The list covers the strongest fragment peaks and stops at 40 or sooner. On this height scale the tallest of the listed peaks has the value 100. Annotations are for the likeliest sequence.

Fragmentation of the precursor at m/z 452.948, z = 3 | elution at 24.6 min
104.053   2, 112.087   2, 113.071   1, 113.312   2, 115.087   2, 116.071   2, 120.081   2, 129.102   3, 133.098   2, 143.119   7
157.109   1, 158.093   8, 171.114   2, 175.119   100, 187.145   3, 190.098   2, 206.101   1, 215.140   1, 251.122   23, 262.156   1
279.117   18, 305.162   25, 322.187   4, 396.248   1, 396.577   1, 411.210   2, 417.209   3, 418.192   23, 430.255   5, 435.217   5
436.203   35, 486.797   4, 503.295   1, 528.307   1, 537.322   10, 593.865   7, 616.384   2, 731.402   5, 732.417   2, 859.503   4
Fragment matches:
112.087  immonium R-NH3
143.119  a2+
157.109  y1-H2O+
158.093  y1-NH3+
171.114  b2+
175.119  y1+
187.145  internal-IT-CO
215.140  internal-IT
396.248  y10+++
430.255  y7++
486.797  y8++
503.295  y4+
537.322  y9++
593.865  y10++
616.384  y5+
731.402  y6+
859.503  y7+
Best match: GLITIKDIEKAR, confident
Molecular formula: C60H109N17O18
Matched intensity: 50%
Cleavages seen: 8 of 11
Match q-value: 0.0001
Precursor neutral mass: 1355.822 Da
Order taken from the database: G1-L2, E9-A11

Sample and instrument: The sample was taken from Desulfofundulus sp. TPOSR. Sample details: strain: TPOSR (DSM 110707); genome: GCF_011393055.1; material: cells; treatment: lactate (20 mM) as electron donor; time: mid-exponential phase. Protein digestion was performed with trypsin. How were the spectra acquired? On Orbitrap Exploris 480, using HCD.